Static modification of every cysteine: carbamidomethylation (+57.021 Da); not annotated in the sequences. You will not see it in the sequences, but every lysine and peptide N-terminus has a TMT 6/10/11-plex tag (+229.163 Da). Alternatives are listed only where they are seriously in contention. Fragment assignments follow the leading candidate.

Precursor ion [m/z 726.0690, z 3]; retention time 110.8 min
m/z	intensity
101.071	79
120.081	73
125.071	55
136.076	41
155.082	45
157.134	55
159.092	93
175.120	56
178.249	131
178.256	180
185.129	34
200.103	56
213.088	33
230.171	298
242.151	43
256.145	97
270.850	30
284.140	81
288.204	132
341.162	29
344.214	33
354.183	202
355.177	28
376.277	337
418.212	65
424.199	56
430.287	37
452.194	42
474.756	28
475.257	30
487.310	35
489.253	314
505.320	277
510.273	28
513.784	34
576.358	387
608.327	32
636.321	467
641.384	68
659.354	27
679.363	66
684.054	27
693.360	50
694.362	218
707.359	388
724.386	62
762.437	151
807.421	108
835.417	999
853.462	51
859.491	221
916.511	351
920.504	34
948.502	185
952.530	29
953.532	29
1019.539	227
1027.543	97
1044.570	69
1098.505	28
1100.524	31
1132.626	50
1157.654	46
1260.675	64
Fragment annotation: y1 +K at 376.277, y2 +E at 505.320, y3 +A at 576.358, y4 +W at 762.437, y5 +P at 859.491, y6 +G at 916.511, y7 +Q at 1044.570, y8 +L at 1157.654, b3 +SGD at 489.253, b4 +F at 636.321, b5 +A at 707.359, b6 +Q at 835.417, b7 +L at 948.502, b8 +A at 1019.539, b9 +L at 1132.626, b10 +Q at 1260.675, y2-H2O at 487.310, y7-NH3 at 1027.543, y7-H2O 2+ at 513.784, a4 at 608.327, a5 at 679.363, a6 at 807.421, a7 at 920.504, internal-GP at 155.082, internal-LA-CO at 157.134, internal-LA at 185.129, internal-AQ at 200.103, internal-QL at 242.151, internal-PW-CO at 256.145, internal-PW at 284.140, internal-GPW at 341.162, internal-PWA at 355.177, immonium Q at 101.071, immonium F at 120.081, immonium W at 159.092, cleaved tag at 230.171
Candidate sequences: {"SGDFAQLALQGPWAEK": "very high"}
Chemical formula: C94[13C]8H156N22[15N]2O28; Precursor mass error: +5.6 ppm; Share of listed intensity explained: 77%; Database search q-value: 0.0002; Protein match: Aminomethyltransferase (gcvT, B8FT33); Taxon: Desulfitobacterium hafniense; Neutral mass: 2175.185 Da; Order not fixed by the main ion series: S1-D3

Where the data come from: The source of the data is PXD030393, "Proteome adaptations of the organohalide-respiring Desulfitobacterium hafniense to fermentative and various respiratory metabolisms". organism=Desulfitobacterium hafniense DCB-2. The sample: strain: DCB-2; material: cells; extract: OFF-Gel peptide fraction; fraction: 02. Proteins were cut into peptides with trypsin. Run on Orbitrap Fusion Lumos, fragmented with HCD.